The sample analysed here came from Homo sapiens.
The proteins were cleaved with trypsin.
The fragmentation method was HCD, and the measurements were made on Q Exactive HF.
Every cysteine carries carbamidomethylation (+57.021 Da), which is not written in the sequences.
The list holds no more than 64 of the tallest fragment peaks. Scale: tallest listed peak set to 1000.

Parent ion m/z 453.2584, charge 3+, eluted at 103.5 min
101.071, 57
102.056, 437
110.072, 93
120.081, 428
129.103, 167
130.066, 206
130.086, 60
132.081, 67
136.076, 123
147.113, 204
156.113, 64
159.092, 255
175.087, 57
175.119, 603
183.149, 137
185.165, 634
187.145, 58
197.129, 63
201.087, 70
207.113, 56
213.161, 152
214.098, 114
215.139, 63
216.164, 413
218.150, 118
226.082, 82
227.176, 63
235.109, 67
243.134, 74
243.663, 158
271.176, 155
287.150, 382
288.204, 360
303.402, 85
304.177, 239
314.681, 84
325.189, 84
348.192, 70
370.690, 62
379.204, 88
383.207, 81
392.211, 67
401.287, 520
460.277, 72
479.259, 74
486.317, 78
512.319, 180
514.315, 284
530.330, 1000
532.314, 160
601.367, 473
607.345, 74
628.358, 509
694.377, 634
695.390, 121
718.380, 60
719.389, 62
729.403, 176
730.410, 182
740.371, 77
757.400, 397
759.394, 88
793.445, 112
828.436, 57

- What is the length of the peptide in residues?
  11 residues in total.

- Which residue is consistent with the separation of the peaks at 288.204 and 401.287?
  Subtraction gives 113.083, which matches the residue mass of leucine or isoleucine (L/I) (113.084).

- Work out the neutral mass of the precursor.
  Using (m/z − 1.00728) × 3, the mass is 1356.753 Da.

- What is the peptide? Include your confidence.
  FRPLNEAEILR
Certainty: confident, 99%

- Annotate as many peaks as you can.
  m/z 102.056: immonium E
m/z 120.081: immonium F
m/z 175.119: y1
m/z 201.087: internal EA
m/z 215.139: internal EI-CO
m/z 227.176: internal IL
m/z 243.134: internal EI
m/z 271.176: y2-NH3
m/z 287.150: b2-NH3
m/z 288.204: y2
m/z 304.177: b2
m/z 314.681: b5++
m/z 325.189: internal PLN
m/z 370.690: b6-NH3++
m/z 379.204: b6++
m/z 401.287: y3
m/z 486.317: a4
m/z 512.319: y4-H2O
m/z 514.315: b4
m/z 530.330: y4
m/z 601.367: y5
m/z 628.358: b5
m/z 729.403: a6
m/z 730.410: y6
m/z 740.371: b6-NH3
m/z 757.400: b6
m/z 828.436: b7
Likely interfering peptide: LVSFLEAK, charge 2, m/z 453.77; its peaks: y1 147.113, b2 213.161, y2 218.150, y4 460.277, y5 607.345, y6 694.377, y7 793.445